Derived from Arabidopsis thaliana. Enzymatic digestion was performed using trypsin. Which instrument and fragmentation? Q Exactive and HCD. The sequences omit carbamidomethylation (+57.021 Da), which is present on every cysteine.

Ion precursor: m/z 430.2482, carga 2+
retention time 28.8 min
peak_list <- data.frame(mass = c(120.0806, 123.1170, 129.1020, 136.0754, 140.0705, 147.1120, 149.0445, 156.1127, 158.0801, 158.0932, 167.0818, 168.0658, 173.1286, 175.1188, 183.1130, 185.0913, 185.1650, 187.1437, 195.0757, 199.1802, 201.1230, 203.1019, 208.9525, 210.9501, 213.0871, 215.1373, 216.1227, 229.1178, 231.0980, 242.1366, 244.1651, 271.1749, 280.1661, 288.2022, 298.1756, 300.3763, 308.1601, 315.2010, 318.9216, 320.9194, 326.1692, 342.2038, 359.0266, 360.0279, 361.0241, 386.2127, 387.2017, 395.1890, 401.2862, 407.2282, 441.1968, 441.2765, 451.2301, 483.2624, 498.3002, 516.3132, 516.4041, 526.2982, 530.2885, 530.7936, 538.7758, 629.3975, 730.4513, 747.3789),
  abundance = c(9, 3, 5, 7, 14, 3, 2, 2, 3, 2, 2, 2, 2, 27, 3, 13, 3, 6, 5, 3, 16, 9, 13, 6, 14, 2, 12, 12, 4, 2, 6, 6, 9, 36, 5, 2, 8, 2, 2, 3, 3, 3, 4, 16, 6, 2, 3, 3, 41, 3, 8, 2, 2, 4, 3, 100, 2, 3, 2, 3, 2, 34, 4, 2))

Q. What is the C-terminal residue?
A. R, arginine.

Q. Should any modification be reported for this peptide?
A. None to report.

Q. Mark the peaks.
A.
175.1188 → y1 +R
288.2022 → y2 +L
401.2862 → y3 +I
516.3132 → y4 +D
629.3975 → y5 +I
315.2010 → y5 2+
730.4513 → y6 +T
231.0980 → b2 +ET
158.0932 → y1-NH3
271.1749 → y2-NH3
498.3002 → y4-H2O
213.0871 → b2-H2O
326.1692 → b3-H2O
441.1968 → b4-H2O
203.1019 → a2
187.1437 → int(TI-CO)
201.1230 → int(ID-CO)
215.1373 → int(TI)
229.1178 → int(ID)
342.2038 → int(IDI)

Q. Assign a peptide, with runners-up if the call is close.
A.
1) ETIDILR - near certain

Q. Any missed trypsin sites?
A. It has none.